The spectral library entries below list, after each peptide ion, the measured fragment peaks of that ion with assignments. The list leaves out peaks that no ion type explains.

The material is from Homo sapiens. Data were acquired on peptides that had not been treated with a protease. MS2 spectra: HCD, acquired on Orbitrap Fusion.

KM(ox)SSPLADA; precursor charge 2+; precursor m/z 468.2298
pk 205.082 100 "y2"
pk 731.377 97 "b7"
pk 660.339 76 "b6"
pk 423.706 59 "b8 2+"
pk 187.071 51 "y2-H2O"
pk 84.081 37 "immonium K-NH3"
pk 450.202 35 "b4"
pk 90.055 28 "y1"
pk 86.096 24 "immonium L/I"
pk 846.402 23 "b8"
pk 366.192 22 "b7 2+"
pk 88.039 21 "immonium D"
pk 276.119 19 "y3"
pk 667.377 17 "b7-CH4SO"
pk 274.131 16 "b5 2+"
pk 432.192 13 "b4-H2O"
pk 547.255 10 "b5"
pk 486.257 9 "y5"
pk 459.224 9 "prec-H2O 2+"
pk 397.208 8 "internal-PLAD"
pk 183.149 8 "internal-PL-CO"
pk 282.181 7 "internal-PLA"
pk 212.139 7 "b2-CH4SO"
pk 713.366 7 "b7-H2O"
pk 386.204 6 "b4-CH4SO"
pk 596.341 5 "b6-CH4SO"
pk 642.326 5 "b6-H2O"
pk 276.136 5 "b2"
pk 330.673 5 "b6 2+"
pk 782.405 5 "b8-CH4SO"
pk 363.170 4 "b3"
pk 211.144 4 "internal-PL"
pk 632.344 4 "a6"
pk 414.699 4 "b8-H2O 2+"
pk 703.382 3 "a7"
pk 436.229 3 "prec-CH4SO 2+"
pk 483.253 3 "b5-CH4SO"
pk 258.109 3 "y3-H2O"
How sure: high, 99%

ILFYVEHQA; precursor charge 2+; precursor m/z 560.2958
pk 86.096 100 "immonium L/I"
pk 893.415 91 "y7"
pk 199.181 61 "a2"
pk 227.175 53 "b2"
pk 746.347 31 "y6"
pk 120.081 30 "immonium F"
pk 583.284 21 "y5"
pk 110.071 21 "immonium H"
pk 355.173 18 "y3"
pk 283.144 13 "internal-FY-CO"
pk 447.212 13 "y7 2+"
pk 136.076 13 "immonium Y"
pk 484.216 11 "y4"
pk 249.098 10 "internal-EH-H2O"
pk 267.109 10 "internal-EH"
pk 1006.498 10 "y8"
pk 266.125 9 "internal-HQ"
pk 374.244 9 "b3"
pk 311.139 8 "internal-FY"
pk 366.177 5 "internal-VEH"
pk 233.165 5 "internal-LF-CO"
pk 200.103 5 "y2-H2O"
pk 551.784 5 "prec-NH3 2+"
pk 876.391 5 "y7-NH3"
pk 218.114 5 "y2"
pk 636.376 4 "b5"
pk 395.168 4 "internal-EHQ"
pk 201.087 4 "y2-NH3"
pk 494.236 4 "internal-VEHQ"
pk 537.308 3 "b4"
pk 529.242 3 "internal-YVEH"
pk 466.204 3 "y4-H2O"
pk 515.772 3 "b8 2+"
pk 503.753 3 "y8 2+"
pk 729.321 3 "y6-NH3"
pk 261.160 2 "internal-LF"
pk 509.312 2 "a4"
pk 424.223 2 "internal-LFY"
pk 551.291 2 "prec-H2O 2+"
pk 377.157 2 "internal-EHQ-H2O"
pk 84.044 2 "immonium E-H2O"
How sure: high, 99%

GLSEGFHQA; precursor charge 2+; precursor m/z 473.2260
pk 143.118 100 "a2"
pk 86.096 83 "immonium L/I"
pk 775.337 77 "y7"
pk 171.113 41 "b2"
pk 110.071 40 "immonium H"
pk 464.220 36 "prec-H2O 2+"
pk 559.263 31 "y5"
pk 388.173 22 "y7 2+"
pk 355.173 20 "y3"
pk 84.044 15 "immonium E-H2O"
pk 101.071 15 "immonium Q"
pk 688.305 13 "y6"
pk 189.087 10 "internal-SE-CO"
pk 217.082 9 "internal-SE"
pk 173.129 9 "internal-LS-CO"
pk 258.145 8 "b3"
pk 266.125 8 "internal-HQ"
pk 342.156 8 "internal-GFH"
pk 200.103 7 "y2-H2O"
pk 369.177 7 "b4-H2O"
pk 120.081 6 "immonium F"
pk 183.113 6 "internal-LS-H2O"
pk 240.135 6 "b3-H2O"
pk 379.167 6 "y7-H2O 2+"
pk 201.087 6 "y2-NH3"
pk 502.241 5 "y4"
pk 470.215 5 "internal-GFHQ"
pk 218.114 5 "y2"
pk 758.313 4 "y7-NH3"
pk 285.135 4 "internal-FH"
pk 199.072 4 "internal-SE-H2O"
pk 201.124 4 "internal-LS"
How sure: high, 99%

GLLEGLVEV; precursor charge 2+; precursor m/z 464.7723
pk 86.096 100 "immonium L/I"
pk 229.118 78 "y2-H2O"
pk 118.086 73 "y1"
pk 811.456 33 "b8"
pk 143.118 33 "a2"
pk 102.055 24 "immonium E"
pk 682.413 24 "b7"
pk 583.346 22 "b6"
pk 300.156 20 "internal-LEG"
pk 171.113 19 "b2"
pk 84.044 16 "immonium E-H2O"
pk 247.129 15 "y2"
pk 346.197 14 "y3"
pk 413.240 13 "b4"
pk 243.134 13 "internal-LE"
pk 470.261 11 "b5"
pk 555.351 10 "a6"
pk 284.197 9 "b3"
pk 758.429 8 "y7"
pk 399.224 8 "internal-EGLV"
pk 452.251 8 "b5-H2O"
pk 654.419 7 "a7"
pk 385.245 7 "a4"
pk 187.071 7 "internal-EG"
pk 783.462 6 "a8"
pk 565.335 5 "b6-H2O"
pk 270.181 5 "internal-GLV"
pk 793.447 5 "b8-H2O"
pk 215.139 5 "internal-LE-CO"
pk 516.303 5 "y5"
pk 442.266 4 "a5"
pk 664.403 4 "b7-H2O"
pk 282.145 4 "internal-LEG-H2O"
pk 645.345 4 "y6"
How sure: high, 99%

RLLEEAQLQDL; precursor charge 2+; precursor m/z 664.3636
pk 840.457 100 "b7"
pk 953.541 50 "b8"
pk 641.362 49 "b5"
pk 1081.600 42 "b9"
pk 712.399 39 "b6"
pk 598.818 35 "b10 2+"
pk 812.462 30 "a7"
pk 925.546 29 "a8"
pk 247.129 26 "y2"
pk 512.319 20 "b4"
pk 357.177 20 "y3-H2O"
pk 541.304 17 "b9 2+"
pk 132.102 13 "y1"
pk 375.187 13 "y3"
pk 1196.626 13 "b10"
pk 242.150 11 "internal-QL"
pk 655.856 11 "prec-NH3 2+"
pk 684.404 11 "a6"
pk 655.358 11 "prec-H2O 2+"
pk 101.071 11 "immonium Q"
pk 613.367 11 "a5"
pk 488.272 10 "y4"
pk 477.274 10 "b8 2+"
pk 244.093 10 "internal-QD"
pk 383.277 10 "b3"
pk 1053.604 8 "a9"
pk 624.337 6 "b5-NH3"
pk 356.703 5 "b6 2+"
pk 823.432 5 "b7-NH3"
pk 495.293 4 "b4-NH3"
pk 229.118 4 "y2-H2O"
pk 200.103 4 "internal-AQ"
pk 225.123 4 "internal-LE-H2O"
pk 484.324 4 "a4"
pk 616.331 4 "y5"
pk 253.166 4 "b2-NH3"
pk 420.733 3 "b7 2+"
pk 936.515 3 "b8-NH3"
pk 243.134 3 "internal-LE"
pk 270.192 3 "b2"
pk 695.373 3 "b6-NH3"
pk 214.155 3 "internal-QL-CO"
pk 471.246 3 "y4-NH3"
How sure: high, 99%